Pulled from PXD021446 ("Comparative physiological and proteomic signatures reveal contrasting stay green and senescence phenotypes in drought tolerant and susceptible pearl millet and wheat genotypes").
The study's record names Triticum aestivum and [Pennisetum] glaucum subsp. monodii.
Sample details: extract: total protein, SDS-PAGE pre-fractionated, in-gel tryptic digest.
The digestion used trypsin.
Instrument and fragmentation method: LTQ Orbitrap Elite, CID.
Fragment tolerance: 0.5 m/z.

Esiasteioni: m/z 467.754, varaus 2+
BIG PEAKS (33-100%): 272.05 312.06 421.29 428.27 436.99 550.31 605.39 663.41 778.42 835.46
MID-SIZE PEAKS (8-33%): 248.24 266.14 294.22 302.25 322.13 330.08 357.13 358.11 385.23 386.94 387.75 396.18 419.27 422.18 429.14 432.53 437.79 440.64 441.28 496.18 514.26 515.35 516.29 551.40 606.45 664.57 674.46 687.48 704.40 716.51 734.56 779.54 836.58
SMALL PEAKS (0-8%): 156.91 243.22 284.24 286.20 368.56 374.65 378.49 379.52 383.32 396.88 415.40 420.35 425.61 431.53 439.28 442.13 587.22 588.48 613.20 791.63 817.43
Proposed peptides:
1) VGDLEVFR (high)
PTMs: none; Monoisotopic mass: 933.4920 Da; Intensity explained: 40%; Cleavages seen: 6 of 7; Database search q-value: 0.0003; Measured neutral mass: 933.493 Da
Peak identities:
272.05  b3
322.13  y2
385.23  b4
421.29  y3
422.18  y3 M+1
496.18  b5-H2O
514.26  b5
550.31  y4
551.40  y4 M+1
613.20  b6
663.41  y5
664.57  y5 M+1
778.42  y6
779.54  y6 M+1
817.43  y7-H2O
835.46  y7
836.58  y7 M+1